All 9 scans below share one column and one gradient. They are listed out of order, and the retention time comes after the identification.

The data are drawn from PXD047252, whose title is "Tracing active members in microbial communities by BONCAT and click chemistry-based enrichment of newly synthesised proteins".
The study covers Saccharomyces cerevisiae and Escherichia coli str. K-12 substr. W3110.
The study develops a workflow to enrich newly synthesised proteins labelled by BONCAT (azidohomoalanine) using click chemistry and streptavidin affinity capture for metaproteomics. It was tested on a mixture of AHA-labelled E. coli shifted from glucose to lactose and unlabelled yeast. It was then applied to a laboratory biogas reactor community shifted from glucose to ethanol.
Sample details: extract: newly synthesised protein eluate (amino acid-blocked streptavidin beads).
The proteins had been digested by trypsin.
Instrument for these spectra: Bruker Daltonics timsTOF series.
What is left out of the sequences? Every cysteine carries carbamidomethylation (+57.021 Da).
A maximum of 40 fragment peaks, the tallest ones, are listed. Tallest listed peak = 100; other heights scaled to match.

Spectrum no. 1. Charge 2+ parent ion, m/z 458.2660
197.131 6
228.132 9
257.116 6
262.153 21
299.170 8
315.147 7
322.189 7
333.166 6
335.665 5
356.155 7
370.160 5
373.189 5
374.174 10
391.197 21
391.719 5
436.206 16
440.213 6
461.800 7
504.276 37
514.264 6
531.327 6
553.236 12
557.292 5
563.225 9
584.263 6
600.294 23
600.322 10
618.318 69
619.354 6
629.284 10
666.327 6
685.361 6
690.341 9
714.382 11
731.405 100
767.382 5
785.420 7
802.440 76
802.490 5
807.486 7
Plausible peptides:
* LALNIESR [99%]
Peak annotations:
ion	m/z
y2	262.153
y3	391.197
y4	504.276
y5	618.318
y6	731.405
y7	802.440
y3-H2O	373.189
y3-NH3	374.174
y6-NH3	714.382
y7-NH3	785.420
LN internal	228.132
ALN internal	299.170
RT: 27.1 min

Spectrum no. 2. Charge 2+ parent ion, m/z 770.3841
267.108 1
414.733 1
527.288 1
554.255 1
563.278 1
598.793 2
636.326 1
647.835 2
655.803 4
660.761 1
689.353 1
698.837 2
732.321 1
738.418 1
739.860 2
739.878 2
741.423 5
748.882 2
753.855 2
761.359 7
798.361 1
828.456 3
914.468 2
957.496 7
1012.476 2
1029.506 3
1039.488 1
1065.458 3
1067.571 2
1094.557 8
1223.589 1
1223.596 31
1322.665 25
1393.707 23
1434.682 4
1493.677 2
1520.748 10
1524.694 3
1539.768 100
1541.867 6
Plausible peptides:
* RLAGETLSEHEVAQ [99%]
Peak annotations:
ion	m/z
b5	527.288
b7	741.423
b8	828.456
b8^2+	414.733
b9	957.496
b10	1094.557
b11	1223.596
b12	1322.665
b13	1393.707
p	1539.768
RT: 19.7 min

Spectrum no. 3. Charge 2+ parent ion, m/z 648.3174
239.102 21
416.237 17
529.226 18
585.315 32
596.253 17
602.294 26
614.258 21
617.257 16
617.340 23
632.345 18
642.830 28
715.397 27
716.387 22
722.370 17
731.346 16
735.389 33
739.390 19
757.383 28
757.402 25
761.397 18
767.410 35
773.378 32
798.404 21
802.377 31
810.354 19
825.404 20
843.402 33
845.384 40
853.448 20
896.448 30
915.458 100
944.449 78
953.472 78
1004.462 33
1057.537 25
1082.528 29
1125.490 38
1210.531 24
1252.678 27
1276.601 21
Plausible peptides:
* AAAEGEMKGVLGY [99%]
Peak annotations:
ion	m/z
y2	239.102
y7	767.410
y8	896.448
y9	953.472
y10	1082.528
b6	529.226
b9	845.384
b10	944.449
b11	1057.537
RT: 29.1 min

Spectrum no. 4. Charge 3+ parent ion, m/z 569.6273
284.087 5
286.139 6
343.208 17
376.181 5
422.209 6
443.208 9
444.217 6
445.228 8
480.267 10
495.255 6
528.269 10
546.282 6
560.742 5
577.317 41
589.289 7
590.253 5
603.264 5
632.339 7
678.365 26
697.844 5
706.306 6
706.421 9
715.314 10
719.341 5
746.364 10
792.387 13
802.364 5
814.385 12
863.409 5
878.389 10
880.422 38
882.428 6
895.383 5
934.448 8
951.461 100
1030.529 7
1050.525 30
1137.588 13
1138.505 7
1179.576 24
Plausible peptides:
* ITVDVEVASDTPHPAR [99%]
Peak annotations:
ion	m/z
y3	343.208
y4	480.267
y5	577.317
y6	678.365
y8	880.422
y9	951.461
y10	1050.525
y11	1179.576
y8-NH3	863.409
RT: 26.2 min

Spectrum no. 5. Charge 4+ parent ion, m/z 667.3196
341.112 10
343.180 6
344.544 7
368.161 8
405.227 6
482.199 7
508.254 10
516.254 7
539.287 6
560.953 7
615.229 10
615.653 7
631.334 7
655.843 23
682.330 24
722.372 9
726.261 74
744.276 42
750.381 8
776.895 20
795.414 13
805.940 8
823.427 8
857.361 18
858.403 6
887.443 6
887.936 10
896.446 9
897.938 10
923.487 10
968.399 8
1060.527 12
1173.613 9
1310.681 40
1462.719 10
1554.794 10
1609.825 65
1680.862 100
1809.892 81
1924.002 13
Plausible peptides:
* QQQDDEIEAGIEHLHQLYNVMR [99%]
Peak annotations:
ion	m/z
y3	405.227
y5	682.330
y6	795.414
y7	923.487
y8	1060.527
y9	1173.613
y10	1310.681
y10^2+	655.843
y12^2+	776.895
y13	1609.825
y14	1680.862
y14^3+	560.953
y15	1809.892
b5	615.229
b6	744.276
b7	857.361
y15-H2O^2+	896.446
b3-NH3	368.161
b4-H2O	482.199
b6-H2O	726.261
b8-H2O	968.399
RT: 40.5 min

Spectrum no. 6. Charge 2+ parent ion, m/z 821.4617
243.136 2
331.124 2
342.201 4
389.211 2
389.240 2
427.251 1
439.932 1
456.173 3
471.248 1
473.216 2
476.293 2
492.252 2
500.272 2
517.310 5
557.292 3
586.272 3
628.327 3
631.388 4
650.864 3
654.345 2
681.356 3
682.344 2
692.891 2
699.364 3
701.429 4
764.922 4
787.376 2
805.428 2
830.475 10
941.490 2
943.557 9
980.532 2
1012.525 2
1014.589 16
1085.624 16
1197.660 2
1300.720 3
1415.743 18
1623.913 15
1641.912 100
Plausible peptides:
* LIDSQAAIEALKNQK [99%]
Peak annotations:
ion	m/z
y3	389.211
y4	517.310
y6	701.429
y7	830.475
y8	943.557
y9	1014.589
y10	1085.624
y12	1300.720
y12^2+	650.864
y13	1415.743
y14^2+	764.922
b3	342.201
b5	557.292
b6	628.327
b7	699.364
b9	941.490
b10	1012.525
b7-H2O	681.356
b7-NH3	682.344
p	1641.912
DSQ internal	331.124
IEAL internal	427.251
RT: 31.8 min

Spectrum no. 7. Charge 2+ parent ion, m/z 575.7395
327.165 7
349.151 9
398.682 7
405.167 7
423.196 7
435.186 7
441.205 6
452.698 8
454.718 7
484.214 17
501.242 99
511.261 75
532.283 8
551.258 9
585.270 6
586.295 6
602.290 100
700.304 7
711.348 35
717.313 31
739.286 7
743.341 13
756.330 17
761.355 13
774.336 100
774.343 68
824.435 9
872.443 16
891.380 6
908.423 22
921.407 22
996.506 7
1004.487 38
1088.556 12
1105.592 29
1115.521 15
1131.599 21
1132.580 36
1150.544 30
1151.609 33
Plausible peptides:
* GGDFGDTPNDR [99%]
Peak annotations:
ion	m/z
y4	501.242
y5	602.290
y6	717.313
y7	774.336
y8	921.407
y4-NH3	484.214
y7-H2O	756.330
y8-NH3^2+	452.698
RT: 16.2 min

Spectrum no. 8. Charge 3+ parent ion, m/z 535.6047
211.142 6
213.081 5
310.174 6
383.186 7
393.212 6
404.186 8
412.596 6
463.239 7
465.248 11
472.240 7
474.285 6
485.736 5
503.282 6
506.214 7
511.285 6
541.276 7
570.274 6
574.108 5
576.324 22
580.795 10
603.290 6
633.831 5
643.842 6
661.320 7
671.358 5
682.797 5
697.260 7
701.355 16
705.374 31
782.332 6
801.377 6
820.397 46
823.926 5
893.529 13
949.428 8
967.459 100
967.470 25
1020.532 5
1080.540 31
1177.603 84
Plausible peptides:
* ADQLPLFDELCKR [99%]
Peak annotations:
ion	m/z
y3	463.239
y4	576.324
y5	705.374
y6	820.397
y7	967.470
y8	1080.540
y9	1177.603
y9-NH3^2+	580.795
y11-NH3^2+	701.355
LP internal	211.142
RT: 36.2 min

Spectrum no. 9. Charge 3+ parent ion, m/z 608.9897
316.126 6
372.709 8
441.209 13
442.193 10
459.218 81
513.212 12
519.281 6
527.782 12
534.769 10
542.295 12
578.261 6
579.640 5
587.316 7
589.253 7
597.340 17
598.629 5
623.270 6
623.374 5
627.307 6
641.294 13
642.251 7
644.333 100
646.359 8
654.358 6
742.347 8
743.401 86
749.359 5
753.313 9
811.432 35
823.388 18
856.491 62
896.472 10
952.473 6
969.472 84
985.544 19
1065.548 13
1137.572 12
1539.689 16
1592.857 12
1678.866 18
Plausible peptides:
* AKKPDNWEIVGKPQSQ [99%]
Peak annotations:
ion	m/z
y4	459.218
y5	587.316
y6	644.333
y7	743.401
y8	856.491
y9	985.544
y13^2+	749.359
b6	654.358
b8	969.472
b15	1678.866
y4-H2O	441.209
y4-NH3	442.193
y6-NH3	627.307
b9-NH3	1065.548
WE internal	316.126
PDNWE internal	642.251
RT: 19.6 min